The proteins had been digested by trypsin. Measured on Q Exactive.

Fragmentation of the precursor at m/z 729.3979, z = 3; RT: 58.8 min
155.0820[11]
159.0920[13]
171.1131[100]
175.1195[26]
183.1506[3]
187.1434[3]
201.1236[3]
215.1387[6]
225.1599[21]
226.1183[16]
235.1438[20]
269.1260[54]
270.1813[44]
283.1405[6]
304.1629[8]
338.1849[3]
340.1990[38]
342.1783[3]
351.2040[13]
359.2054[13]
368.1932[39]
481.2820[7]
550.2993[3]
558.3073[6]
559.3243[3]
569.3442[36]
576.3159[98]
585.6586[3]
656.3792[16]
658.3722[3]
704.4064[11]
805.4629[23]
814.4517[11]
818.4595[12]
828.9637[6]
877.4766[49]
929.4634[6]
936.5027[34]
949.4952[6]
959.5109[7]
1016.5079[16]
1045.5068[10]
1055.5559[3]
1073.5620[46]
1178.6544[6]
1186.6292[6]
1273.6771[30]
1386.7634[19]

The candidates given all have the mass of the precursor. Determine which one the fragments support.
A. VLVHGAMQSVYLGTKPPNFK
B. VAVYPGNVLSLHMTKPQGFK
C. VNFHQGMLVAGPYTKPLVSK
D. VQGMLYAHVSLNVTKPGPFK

B, which is VAVYPGNVLSLHMTKPQGFK.

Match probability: 99%
Assignments:
155.08,PG internal
171.11,b2
201.12,LS internal
226.12,PQ internal
269.13,PGN internal
270.18,b3
283.14,PQG internal
338.18,SLH internal
351.20,y3
368.19,PGNV internal
481.28,PGNVL internal
576.32,y5
704.41,y6
805.46,y7
877.48,y16 2+
936.50,y8
1055.56,y9-H2O
1073.56,y9
1273.68,y11
1386.76,y12